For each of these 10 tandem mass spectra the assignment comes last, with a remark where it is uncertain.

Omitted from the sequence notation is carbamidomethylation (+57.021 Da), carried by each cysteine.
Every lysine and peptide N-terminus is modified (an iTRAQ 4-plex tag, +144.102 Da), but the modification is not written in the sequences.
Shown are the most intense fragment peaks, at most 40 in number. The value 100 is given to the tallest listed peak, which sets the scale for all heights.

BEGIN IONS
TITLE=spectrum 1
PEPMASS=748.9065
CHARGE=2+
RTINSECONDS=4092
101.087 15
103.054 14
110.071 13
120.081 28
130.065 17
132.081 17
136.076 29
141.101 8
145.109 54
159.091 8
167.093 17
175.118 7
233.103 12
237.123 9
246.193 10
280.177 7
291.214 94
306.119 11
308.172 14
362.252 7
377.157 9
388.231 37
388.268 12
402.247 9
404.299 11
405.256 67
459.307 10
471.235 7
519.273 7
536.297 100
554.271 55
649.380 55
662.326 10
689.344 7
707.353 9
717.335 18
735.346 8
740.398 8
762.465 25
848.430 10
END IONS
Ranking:
* YYTYLIMNK (near certain)
Theoretical neutral mass: 1495.7989 Da | Observed mass: 1495.798 Da
Explained peaks:
Y immonium: 136.076
whole tag: 145.109
a1: 280.177
y1: 291.214
b1: 308.172
y2-NH3: 388.231
y2: 405.256
b2: 471.235
y3-NH3: 519.273
y3: 536.297
b3-H2O: 554.271
y4: 649.380
a4: 707.353
b4-H2O: 717.335
b4: 735.346
parent-NH3++: 740.398
y5: 762.465
b5: 848.430

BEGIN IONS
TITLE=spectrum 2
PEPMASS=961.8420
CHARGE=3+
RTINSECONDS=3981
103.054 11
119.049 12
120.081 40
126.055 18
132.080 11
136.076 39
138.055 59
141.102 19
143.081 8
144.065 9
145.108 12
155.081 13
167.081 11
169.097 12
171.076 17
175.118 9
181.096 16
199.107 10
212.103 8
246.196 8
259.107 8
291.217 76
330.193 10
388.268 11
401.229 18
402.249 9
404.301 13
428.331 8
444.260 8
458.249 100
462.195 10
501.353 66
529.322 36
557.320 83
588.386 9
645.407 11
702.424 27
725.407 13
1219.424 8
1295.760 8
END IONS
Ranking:
* AGGAGVPAFYTPTGYGTLVQEGGSPIK (very likely)
Theoretical neutral mass: 2882.5058 Da | Observed mass: 2882.504 Da
Explained peaks:
F immonium: 120.081
Y immonium: 136.076
int PA-CO: 141.102
int PA: 169.097
int TP-H2O: 181.096
int TP: 199.107
y1: 291.217
b3: 330.193
b4: 401.229
y2: 404.301
b5: 458.249
y3: 501.353
a6: 529.322
b6: 557.320
y4: 588.386
y5: 645.407
y6: 702.424
b8: 725.407

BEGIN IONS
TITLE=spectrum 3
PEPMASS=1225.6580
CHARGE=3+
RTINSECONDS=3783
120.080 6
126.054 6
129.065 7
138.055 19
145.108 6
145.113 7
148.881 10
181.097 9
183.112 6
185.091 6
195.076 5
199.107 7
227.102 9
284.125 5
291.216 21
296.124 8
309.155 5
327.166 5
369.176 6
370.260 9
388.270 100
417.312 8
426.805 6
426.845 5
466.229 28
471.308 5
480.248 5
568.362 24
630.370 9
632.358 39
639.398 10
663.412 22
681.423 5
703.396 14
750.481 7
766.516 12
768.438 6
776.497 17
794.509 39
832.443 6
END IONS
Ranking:
* KYTLPPGVDPTQVSSSLSPEGTLTVEAPM(ox)PK (very likely)
Theoretical neutral mass: 3673.9490 Da | Observed mass: 3673.952 Da
Explained peaks:
int PT-H2O: 181.097
int PT: 199.107
int PE: 227.102
int PEG: 284.125
y1: 291.216
y2-H2O: 370.260
y2: 388.270
b1: 417.312
int PPGVD: 466.229
y3-CH4SO: 471.308
y4-CH4SO: 568.362
b9++: 630.370
y4: 632.358
y5-CH4SO: 639.398
b3-H2O: 663.412
b3: 681.423
y5: 703.396
a4: 766.516
y6-CH4SO: 768.438
b4-H2O: 776.497
b4: 794.509
y6: 832.443

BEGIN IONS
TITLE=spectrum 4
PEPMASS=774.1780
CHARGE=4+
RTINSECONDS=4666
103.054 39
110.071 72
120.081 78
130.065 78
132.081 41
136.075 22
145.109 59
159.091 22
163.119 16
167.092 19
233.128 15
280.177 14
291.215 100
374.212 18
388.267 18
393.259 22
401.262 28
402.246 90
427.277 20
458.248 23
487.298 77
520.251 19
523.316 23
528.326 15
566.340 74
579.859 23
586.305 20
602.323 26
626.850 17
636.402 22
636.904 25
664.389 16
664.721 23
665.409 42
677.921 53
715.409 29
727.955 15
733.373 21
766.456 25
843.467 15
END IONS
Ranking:
* ITPGKPYILTVPGHLDEMQLDIQAR (very likely)
Theoretical neutral mass: 3092.6936 Da | Observed mass: 3092.683 Da
Explained peaks:
H immonium: 110.071
Y immonium: 136.075
whole tag: 145.109
y3: 374.212
b5++: 393.259
int PGK: 427.277
y4: 487.298
int PGHLD: 520.251
b7++: 523.316
int TPGK: 528.326
b8++: 579.859
y5: 602.323
b9++: 636.402
b9++ 13C: 636.904
b16+++: 664.389
b16+++ 13C: 664.721
b10-H2O++: 677.921
y6: 715.409
y7: 843.467

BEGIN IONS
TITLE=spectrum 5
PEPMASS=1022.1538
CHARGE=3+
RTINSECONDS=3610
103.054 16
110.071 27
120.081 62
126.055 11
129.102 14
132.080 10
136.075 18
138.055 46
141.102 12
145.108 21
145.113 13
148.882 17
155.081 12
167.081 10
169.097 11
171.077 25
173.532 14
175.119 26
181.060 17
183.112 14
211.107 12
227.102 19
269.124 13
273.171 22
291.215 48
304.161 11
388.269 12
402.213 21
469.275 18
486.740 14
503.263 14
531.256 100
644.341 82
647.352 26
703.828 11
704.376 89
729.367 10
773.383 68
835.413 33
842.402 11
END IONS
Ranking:
* QEELESTEVGVQGGAFEGTHMGPFVER (very likely)
Theoretical neutral mass: 3063.4366 Da | Observed mass: 3063.440 Da
Explained peaks:
H immonium: 110.071
F immonium: 120.081
int GP: 155.081
y1: 175.119
b1: 273.171
y2: 304.161
b2: 402.213
y8++: 486.740
a3: 503.263
b3: 531.256
b4: 644.341
y5: 647.352
y12++: 703.828
y6: 704.376
b5: 773.383
y7: 835.413
b6-H2O: 842.402

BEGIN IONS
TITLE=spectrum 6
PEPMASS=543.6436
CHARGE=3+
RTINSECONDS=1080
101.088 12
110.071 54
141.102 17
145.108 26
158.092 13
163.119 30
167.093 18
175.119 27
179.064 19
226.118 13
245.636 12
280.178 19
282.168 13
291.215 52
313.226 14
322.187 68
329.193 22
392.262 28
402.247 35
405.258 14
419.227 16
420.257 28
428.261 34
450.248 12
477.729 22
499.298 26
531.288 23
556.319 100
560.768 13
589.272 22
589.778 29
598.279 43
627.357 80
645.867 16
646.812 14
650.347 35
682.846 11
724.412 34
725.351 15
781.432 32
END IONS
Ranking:
* KVHSPQQVDFR (toss-up)
Observed mass: 1627.909 Da
Explained peaks:
H immonium: 110.071
whole tag: 145.108
y1-NH3: 158.092
y1: 175.119
y2: 322.187
b9-NH3++: 645.867

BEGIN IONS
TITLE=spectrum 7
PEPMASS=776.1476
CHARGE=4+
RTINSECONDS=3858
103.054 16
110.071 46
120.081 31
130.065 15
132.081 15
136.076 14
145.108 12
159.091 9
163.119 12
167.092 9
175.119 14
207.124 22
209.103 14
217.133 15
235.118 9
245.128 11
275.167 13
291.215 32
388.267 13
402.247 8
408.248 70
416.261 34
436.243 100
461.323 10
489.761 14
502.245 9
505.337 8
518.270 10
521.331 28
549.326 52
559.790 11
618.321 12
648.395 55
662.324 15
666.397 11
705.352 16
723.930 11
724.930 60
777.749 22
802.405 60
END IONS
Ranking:
* GPHLVQSDGTVPFWAHAGNAIPSSDQIR (very likely)
Theoretical neutral mass: 3100.5601 Da | Observed mass: 3100.561 Da
Explained peaks:
H immonium: 110.071
F immonium: 120.081
whole tag: 145.108
W immonium: 159.091
y1: 175.119
int PH-CO: 207.124
int AH: 209.103
int PF-CO: 217.133
int PH: 235.118
int PF: 245.128
b4++: 275.167
a3: 408.248
y3: 416.261
b3: 436.243
b8++: 489.761
int PFWA: 502.245
b9++: 518.270
a4: 521.331
b4: 549.326
b10-H2O++: 559.790
y5: 618.321
b5: 648.395
y6: 705.352
y7: 802.405

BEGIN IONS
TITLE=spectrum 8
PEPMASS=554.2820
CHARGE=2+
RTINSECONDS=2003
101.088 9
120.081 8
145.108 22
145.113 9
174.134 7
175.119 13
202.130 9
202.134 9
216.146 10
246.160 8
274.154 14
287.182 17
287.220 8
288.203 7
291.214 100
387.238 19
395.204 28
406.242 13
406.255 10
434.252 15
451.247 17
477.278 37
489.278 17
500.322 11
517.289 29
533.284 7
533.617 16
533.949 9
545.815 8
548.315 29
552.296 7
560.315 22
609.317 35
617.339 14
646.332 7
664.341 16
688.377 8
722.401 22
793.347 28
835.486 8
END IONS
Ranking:
* GIPGEDGYR (very likely)
Theoretical neutral mass: 1106.5478 Da | Observed mass: 1106.549 Da
Explained peaks:
whole tag: 145.108
a1: 174.134
y1: 175.119
b1: 202.130
a2: 287.220
y3: 395.204
y7: 793.347

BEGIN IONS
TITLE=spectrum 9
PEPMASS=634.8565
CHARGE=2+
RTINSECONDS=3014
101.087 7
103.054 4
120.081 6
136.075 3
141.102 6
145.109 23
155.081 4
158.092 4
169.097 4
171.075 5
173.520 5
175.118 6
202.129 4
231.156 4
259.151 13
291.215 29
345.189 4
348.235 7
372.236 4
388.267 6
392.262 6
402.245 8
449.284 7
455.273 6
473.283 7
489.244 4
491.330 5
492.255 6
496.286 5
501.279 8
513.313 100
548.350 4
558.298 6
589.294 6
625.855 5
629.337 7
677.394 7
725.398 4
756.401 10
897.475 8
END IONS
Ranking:
* NLPATDPLQR (very likely)
Theoretical neutral mass: 1267.7006 Da | Observed mass: 1267.698 Da
Explained peaks:
int PA-CO: 141.102
whole tag: 145.109
y1-NH3: 158.092
int PA: 169.097
y1: 175.118
a1: 231.156
b1: 259.151
b2: 372.236
y4-NH3: 496.286
y4: 513.313
parent-H2O++: 625.855
b6: 756.401
y8: 897.475

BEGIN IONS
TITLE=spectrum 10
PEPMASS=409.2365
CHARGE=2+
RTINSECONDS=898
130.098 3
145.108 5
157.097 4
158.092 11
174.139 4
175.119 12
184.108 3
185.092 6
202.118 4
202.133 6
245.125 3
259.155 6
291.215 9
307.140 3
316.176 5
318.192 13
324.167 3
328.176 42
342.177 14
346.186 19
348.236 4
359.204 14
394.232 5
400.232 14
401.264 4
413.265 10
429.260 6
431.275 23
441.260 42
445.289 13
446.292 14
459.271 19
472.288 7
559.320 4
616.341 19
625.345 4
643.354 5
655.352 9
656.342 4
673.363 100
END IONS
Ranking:
* GGSLPSR (near certain)
Theoretical neutral mass: 816.4576 Da | Observed mass: 816.458 Da
Explained peaks:
whole tag: 145.108
int PS-CO: 157.097
y1-NH3: 158.092
y1: 175.119
int PS: 185.092
b1: 202.133
y2-NH3: 245.125
b2: 259.155
a3: 318.192
b3-H2O: 328.176
y3-NH3: 342.177
b3: 346.186
y3: 359.204
parent-H2O++: 400.232
a4: 431.275
b4-H2O: 441.260
b4: 459.271
y4: 472.288
y5: 559.320
y6: 616.341
b6-H2O: 625.345
b6: 643.354

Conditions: Origin (species): Homo sapiens. The study examines the proteomic basis of intracranial aneurysm formation, rupture and subsequent cerebral vasospasm. Pooled brain vessel tissue and serum from three patient subgroups with intracranial aneurysm and a control group without cerebrovascular disorder were compared by iTRAQ labelling, with each run holding all four groups. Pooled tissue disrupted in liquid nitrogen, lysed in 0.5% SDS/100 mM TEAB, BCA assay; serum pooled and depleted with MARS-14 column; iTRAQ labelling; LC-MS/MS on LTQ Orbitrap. Sample conditions: material: brain vessel tissue; groups in itraq mix: control and three intracranial aneurysm subgroups (pooled). Proteolysis: trypsin. Fragmentation was carried out by HCD, with LTQ Orbitrap as the instrument.